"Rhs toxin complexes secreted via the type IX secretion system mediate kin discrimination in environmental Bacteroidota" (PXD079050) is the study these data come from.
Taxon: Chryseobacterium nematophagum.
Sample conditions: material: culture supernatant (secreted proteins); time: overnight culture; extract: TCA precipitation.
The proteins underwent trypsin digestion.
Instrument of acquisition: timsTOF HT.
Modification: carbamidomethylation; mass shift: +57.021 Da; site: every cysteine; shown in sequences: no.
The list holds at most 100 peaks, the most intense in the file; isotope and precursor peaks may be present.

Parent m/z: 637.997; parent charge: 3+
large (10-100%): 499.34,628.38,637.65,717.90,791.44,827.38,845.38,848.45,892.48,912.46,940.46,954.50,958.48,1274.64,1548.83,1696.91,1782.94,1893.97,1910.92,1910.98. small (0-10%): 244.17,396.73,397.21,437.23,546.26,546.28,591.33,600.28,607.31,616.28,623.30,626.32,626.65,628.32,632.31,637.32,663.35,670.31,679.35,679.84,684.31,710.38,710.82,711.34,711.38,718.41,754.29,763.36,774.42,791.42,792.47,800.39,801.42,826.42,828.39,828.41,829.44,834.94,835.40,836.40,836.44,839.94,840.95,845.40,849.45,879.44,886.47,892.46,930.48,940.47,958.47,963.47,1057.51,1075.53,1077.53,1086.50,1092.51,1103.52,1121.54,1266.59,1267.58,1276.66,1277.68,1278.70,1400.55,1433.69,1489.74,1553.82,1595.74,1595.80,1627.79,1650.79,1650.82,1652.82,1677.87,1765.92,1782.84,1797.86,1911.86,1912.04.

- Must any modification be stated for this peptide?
  No, none to report.

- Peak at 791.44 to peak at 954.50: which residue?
  The residue mass of tyrosine (Y) is 163.06, which matches the gap of 163.06.

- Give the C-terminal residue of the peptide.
  K (lysine).

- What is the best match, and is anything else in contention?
  ESFNRPNLYYEVRPK [99%]

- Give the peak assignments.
  244.17  y2
499.34  y4
628.38  y5
791.44  y6
954.50  y7
591.33  y9++
717.90  y11++
1548.83  y12
848.45  y13++
1782.94  y14
845.40  b7
958.48  b8
1121.54  b9
774.42  y6-NH3
1677.87  y13-H2O
839.94  y13-NH3++
1765.92  y14-NH3
616.28  b5-H2O
827.38  b7-H2O
940.46  b8-H2O
1103.52  b9-H2O
1266.59  b10-H2O
1267.58  b10-NH3
1650.79  b13-H2O
930.48  a8
828.39  b7-H2O iso1